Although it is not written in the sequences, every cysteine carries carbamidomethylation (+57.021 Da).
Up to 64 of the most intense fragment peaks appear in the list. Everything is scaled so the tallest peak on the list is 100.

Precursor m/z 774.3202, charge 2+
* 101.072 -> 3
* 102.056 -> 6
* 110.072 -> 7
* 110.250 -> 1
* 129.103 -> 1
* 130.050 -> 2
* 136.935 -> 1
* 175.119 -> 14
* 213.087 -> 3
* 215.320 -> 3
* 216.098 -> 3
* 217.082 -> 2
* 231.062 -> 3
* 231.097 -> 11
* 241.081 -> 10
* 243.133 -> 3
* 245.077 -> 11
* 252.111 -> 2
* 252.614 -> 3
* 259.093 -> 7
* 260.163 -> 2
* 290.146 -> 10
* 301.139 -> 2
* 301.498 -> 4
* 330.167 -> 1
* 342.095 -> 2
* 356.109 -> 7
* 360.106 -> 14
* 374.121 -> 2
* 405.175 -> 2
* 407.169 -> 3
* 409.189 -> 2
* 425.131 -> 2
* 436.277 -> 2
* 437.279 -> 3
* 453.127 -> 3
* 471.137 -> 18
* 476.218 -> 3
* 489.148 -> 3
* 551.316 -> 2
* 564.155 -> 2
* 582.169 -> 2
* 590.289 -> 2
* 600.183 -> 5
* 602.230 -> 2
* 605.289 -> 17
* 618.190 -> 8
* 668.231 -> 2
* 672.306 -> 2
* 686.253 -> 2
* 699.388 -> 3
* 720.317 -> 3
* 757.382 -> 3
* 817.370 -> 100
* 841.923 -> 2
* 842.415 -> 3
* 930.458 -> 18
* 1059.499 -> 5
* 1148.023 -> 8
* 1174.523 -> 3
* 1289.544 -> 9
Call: EEDDELPDSIDDR (confidence 0.99)
Modifications: none
Precursor error: -0.8 ppm
Cleavages seen: 10 of 12
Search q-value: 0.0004
Organism: Gallus gallus
Stretches of unproven order: S9-I10
Peak identities:
* 101.072 -> 3 <?>
* 102.056 -> 6 <a1>
* 110.072 -> 7 <?>
* 110.250 -> 1 <?>
* 129.103 -> 1 <?>
* 130.050 -> 2 <?>
* 136.935 -> 1 <?>
* 175.119 -> 14 <y1>
* 213.087 -> 3 <internal PD>
* 215.320 -> 3 <?>
* 216.098 -> 3 <?>
* 217.082 -> 2 <internal ED-CO>
* 231.062 -> 3 <internal DD>
* 231.097 -> 11 <a2>
* 241.081 -> 10 <b2-H2O>
* 243.133 -> 3 <internal EL>
* 245.077 -> 11 <internal ED>
* 252.111 -> 2 <?>
* 252.614 -> 3 <?>
* 259.093 -> 7 <b2>
* 260.163 -> 2 <?>
* 290.146 -> 10 <y2>
* 301.139 -> 2 <?>
* 301.498 -> 4 <?>
* 330.167 -> 1 <?>
* 342.095 -> 2 <internal EDD-H2O>
* 356.109 -> 7 <b3-H2O>
* 360.106 -> 14 <internal EDD>
* 374.121 -> 2 <b3>
* 405.175 -> 2 <y3>
* 407.169 -> 3 <?>
* 409.189 -> 2 <y7++>
* 425.131 -> 2 <?>
* 436.277 -> 2 <?>
* 437.279 -> 3 <?>
* 453.127 -> 3 <?>
* 471.137 -> 18 <b4-H2O>
* 476.218 -> 3 <?>
* 489.148 -> 3 <b4>
* 551.316 -> 2 <?>
* 564.155 -> 2 <?>
* 582.169 -> 2 <?>
* 590.289 -> 2 <?>
* 600.183 -> 5 <b5-H2O>
* 602.230 -> 2 <?>
* 605.289 -> 17 <y5>
* 618.190 -> 8 <b5>
* 668.231 -> 2 <?>
* 672.306 -> 2 <?>
* 686.253 -> 2 <?>
* 699.388 -> 3 <?>
* 720.317 -> 3 <y6>
* 757.382 -> 3 <?>
* 817.370 -> 100 <y7>
* 841.923 -> 2 <?>
* 842.415 -> 3 <?>
* 930.458 -> 18 <y8>
* 1059.499 -> 5 <y9>
* 1148.023 -> 8 <?>
* 1174.523 -> 3 <y10>
* 1289.544 -> 9 <y11>

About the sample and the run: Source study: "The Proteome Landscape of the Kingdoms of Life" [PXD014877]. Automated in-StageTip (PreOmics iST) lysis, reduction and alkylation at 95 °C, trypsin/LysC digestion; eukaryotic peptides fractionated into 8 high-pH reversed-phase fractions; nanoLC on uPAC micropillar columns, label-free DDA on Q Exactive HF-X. Sample conditions: organism: Gallus gallus; fraction: high-pH fraction 7. Protein digestion was performed with trypsin. Peptide fragmentation: HCD.